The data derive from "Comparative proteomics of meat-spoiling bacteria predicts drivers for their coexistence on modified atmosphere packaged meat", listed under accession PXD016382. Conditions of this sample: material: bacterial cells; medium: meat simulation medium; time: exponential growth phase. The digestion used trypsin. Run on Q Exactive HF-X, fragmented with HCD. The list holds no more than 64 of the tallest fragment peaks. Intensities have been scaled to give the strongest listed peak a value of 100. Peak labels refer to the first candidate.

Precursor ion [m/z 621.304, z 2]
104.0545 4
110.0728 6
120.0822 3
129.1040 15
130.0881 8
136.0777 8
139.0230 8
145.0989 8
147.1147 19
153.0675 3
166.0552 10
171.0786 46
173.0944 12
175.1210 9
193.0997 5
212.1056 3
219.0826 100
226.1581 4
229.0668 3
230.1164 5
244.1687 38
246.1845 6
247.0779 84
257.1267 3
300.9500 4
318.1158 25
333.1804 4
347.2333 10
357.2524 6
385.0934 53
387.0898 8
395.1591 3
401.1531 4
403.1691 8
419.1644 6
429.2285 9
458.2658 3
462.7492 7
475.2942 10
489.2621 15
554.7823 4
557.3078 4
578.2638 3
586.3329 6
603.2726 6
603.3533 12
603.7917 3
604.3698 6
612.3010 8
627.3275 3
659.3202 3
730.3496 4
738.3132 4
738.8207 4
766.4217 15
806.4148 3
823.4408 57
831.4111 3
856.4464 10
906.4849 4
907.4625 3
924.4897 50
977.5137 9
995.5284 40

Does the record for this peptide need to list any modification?
No modification to report.

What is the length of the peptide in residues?
Residues: 11.

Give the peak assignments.
147.11 (y(1) +K) | 246.18 (y(2) +V) | 347.23 (y(3) +T) | 475.29 (y(4) +Q) | 603.35 (y(5) +Q) | 766.42 (y(6) +Y) | 823.44 (y(7) +G) | 924.49 (y(8) +T) | 462.75 (y(8)^2) | 995.53 (y(9) +A) | 247.08 (b(2) +DM) | 318.12 (b(3) +A) | 419.16 (b(4) +T) | 129.10 (y(1)-H2O) | 130.09 (y(1)-NH3) | 458.27 (y(4)-NH3) | 586.33 (y(5)-NH3) | 806.41 (y(7)-NH3) | 906.48 (y(8)-H2O) | 907.46 (y(8)-NH3) | 977.51 (y(9)-H2O) | 489.26 (y(9)-H2O^2) | 554.78 (y(10)-H2O^2) | 229.07 (b(2)-H2O) | 401.15 (b(4)-H2O) | 219.08 (a(2)) | 612.30 (p-H2O^2) | 145.10 (AT-CO internal) | 173.09 (AT internal) | 212.11 (QT-H2O internal) | 230.12 (QT internal) | 257.13 (QQ internal) | 104.05 (imm M) | 136.08 (imm Y)

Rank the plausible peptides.
DMATGYQQTVK - 99%

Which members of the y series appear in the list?
y1, y2, y3, y4, y5, y6, y7, y8 and y9.

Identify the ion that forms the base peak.
m/z 219.0826 = a(2); the first 2 residues (DM), charge 1+, minus CO.

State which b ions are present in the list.
b2, b3 and b4.

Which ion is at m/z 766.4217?
The peak at m/z 766.4217 is the ion y(6), which here means the last 6 residues (YQQTVK), charge 1+.